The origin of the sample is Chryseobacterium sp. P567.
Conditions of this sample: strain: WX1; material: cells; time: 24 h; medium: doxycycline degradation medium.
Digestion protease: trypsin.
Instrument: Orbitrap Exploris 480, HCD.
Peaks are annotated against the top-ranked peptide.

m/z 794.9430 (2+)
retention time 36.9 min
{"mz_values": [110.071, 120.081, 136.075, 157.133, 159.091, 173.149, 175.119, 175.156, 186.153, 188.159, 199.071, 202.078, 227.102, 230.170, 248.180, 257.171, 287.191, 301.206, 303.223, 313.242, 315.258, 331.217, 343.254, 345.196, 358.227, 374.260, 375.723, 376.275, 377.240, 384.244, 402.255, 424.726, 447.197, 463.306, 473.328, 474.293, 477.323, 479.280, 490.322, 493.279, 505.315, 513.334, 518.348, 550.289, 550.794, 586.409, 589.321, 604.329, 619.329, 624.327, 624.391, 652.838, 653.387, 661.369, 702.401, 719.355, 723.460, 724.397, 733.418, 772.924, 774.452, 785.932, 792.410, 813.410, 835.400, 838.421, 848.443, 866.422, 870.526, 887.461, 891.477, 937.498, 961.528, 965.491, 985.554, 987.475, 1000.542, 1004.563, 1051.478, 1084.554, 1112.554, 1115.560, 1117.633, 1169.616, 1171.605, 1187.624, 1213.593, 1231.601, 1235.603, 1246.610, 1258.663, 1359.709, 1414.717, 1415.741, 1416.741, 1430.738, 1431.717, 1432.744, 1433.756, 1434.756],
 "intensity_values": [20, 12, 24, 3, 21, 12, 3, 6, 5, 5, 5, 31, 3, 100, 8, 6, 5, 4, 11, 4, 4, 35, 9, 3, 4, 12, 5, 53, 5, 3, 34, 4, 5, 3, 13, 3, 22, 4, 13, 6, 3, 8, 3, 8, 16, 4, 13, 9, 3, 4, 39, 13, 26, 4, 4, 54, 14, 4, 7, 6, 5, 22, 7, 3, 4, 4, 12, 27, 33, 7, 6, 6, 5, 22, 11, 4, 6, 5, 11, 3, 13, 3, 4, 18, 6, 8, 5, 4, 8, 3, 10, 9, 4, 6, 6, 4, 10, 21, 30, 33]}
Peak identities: immonium F = 120.081; immonium W = 159.091; intact tag = 230.170; a1 = 303.223; b1 = 331.217; a2 = 374.260; y1 = 376.275; b2-H2O = 384.244; b2 = 402.255; y2 = 477.323; y6^2+ = 493.279; b3 = 604.329; y3 = 624.391; b4 = 719.355; y4 = 723.460; precursor-H2O^2+ = 785.932; b5 = 866.422; y5 = 870.526; a6 = 937.498; b6 = 965.491; y6 = 985.554; b7 = 1112.554; y7-H2O = 1169.616; y7 = 1187.624; y8 = 1258.663
Matches:
1. [TMT6plex]-TAW[Oxidation]DFVFTK[TMT6plex] [0.90]
PTMs: a TMT 6/10/11-plex tag on the N-terminus, oxidation on W3 and a TMT 6/10/11-plex tag on K9; Formula: C71[13C]8H115N13[15N]2O19; Precursor mass error: +0.7 ppm; Share of listed intensity explained: 51%; Residues the ladder does not order: none